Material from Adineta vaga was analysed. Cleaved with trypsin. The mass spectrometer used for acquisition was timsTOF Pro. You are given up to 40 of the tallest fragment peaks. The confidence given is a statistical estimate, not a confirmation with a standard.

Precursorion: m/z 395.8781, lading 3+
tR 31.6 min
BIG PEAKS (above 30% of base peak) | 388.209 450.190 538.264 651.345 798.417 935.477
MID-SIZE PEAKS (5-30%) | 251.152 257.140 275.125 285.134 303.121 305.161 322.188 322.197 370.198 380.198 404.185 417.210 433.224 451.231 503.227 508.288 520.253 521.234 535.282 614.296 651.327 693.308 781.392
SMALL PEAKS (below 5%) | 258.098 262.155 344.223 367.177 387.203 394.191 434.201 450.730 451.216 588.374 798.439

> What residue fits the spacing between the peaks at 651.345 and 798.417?
The gap amounts to 147.072; the matching residue is phenylalanine (F) at residue mass 147.068.

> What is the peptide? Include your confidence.
LHHFLSEFR, 0.99

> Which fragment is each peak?
251.152 b2, 257.140 internal HF-CO, 275.125 internal HH, 285.134 internal HF, 305.161 y2-NH3, 322.188 y2, 370.198 b3-H2O, 388.209 b3, 433.224 y3-H2O, 434.201 y3-NH3, 451.231 y3, 520.253 y4-H2O, 521.234 y4-NH3, 535.282 b4, 538.264 y4, 651.345 y5, 781.392 y6-NH3, 798.417 y6, 935.477 y7